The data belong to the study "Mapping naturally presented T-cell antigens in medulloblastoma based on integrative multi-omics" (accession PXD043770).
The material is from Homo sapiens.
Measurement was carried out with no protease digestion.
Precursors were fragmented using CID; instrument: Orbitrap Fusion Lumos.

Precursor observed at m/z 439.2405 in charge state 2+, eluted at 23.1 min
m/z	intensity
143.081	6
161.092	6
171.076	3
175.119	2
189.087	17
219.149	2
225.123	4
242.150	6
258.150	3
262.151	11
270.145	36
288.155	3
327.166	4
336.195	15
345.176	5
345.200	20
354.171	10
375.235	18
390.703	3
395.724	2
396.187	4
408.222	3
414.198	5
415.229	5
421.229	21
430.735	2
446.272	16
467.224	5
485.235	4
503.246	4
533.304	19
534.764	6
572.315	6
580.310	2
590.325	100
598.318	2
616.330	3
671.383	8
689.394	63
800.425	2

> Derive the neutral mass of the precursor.
That works out to 876.466 Da: (m/z − 1.00728) × 2.

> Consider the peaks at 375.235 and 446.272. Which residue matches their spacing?
That is a gap of 71.037, so it matches alanine (A) (residue mass 71.037).

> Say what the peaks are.
161.092: a(2)
171.076: b(2)-H2O
175.119: y(1)
189.087: b(2)
258.150: y(5)-H2O++
262.151: y(2)
270.145: b(3)-H2O
288.155: b(3)
327.166: b(4)-H2O
336.195: y(7)-H2O++
345.176: b(4)
345.200: y(7)++
375.235: y(3)
395.724: y(8)++
414.198: b(5)-H2O
446.272: y(4)
485.235: b(6)-H2O
503.246: b(6)
533.304: y(5)
572.315: y(6)-H2O
590.325: y(6)
598.318: b(7)-H2O
616.330: b(7)
671.383: y(7)-H2O
689.394: y(7)

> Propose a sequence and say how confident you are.
1) STVGSAISR (very strong, 99%)

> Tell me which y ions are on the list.
y1, y2, y3, y4, y5, y6, y7 and y8.

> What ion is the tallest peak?
The ion at m/z 590.325 is y(6), corresponding to the last 6 residues (GSAISR), charge 1+.

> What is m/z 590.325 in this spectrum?
The m/z 590.325 peak is y(6), meaning the last 6 residues (GSAISR), charge 1+.

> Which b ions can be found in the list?
b2, b3, b4, b6 and b7.